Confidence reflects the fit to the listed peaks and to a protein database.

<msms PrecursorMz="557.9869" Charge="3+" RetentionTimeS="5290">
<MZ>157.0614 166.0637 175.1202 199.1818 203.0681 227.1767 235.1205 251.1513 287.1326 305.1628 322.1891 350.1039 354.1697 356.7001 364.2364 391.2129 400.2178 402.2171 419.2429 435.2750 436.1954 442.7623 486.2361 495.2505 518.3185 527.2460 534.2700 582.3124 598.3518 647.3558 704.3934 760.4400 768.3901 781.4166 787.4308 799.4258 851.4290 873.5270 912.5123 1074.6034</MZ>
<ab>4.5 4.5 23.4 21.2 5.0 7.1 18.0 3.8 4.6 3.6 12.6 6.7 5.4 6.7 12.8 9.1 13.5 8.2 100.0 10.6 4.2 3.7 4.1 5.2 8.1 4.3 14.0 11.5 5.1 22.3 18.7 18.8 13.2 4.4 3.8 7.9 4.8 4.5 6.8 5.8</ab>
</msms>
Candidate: ILHPHNSLLLDPFR (99%)
Precursor mass error: +7.9 ppm; Matched intensity: 74%; Bonds covered: 11 of 13; Taxon: Bombyx mori; Residues whose order the peaks leave open: P4-H5
Labelled peaks:
- 175.12: y1
- 199.18: a2
- 227.18: b2
- 235.12: HP internal
- 251.15: LH internal
- 305.16: y2-17
- 322.19: y2
- 356.70: b6(2+)
- 364.24: b3
- 391.21: b7-18(2+)
- 400.22: b7(2+)
- 402.22: y3-17
- 419.24: y3
- 436.20: PHNS internal
- 534.27: y4
- 598.35: b5
- 647.36: y5
- 760.44: y6
- 781.42: b7-18
- 799.43: b7
- 873.53: y7
- 912.51: b8
- 1074.60: y9

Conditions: Organism of origin: Bombyx mori. Conditions of this sample: material: whole animal; time: egg, freshly laid (white); stage: egg. The proteins had been digested by trypsin. Spectra were recorded on Orbitrap Exploris 480 using HCD fragmentation.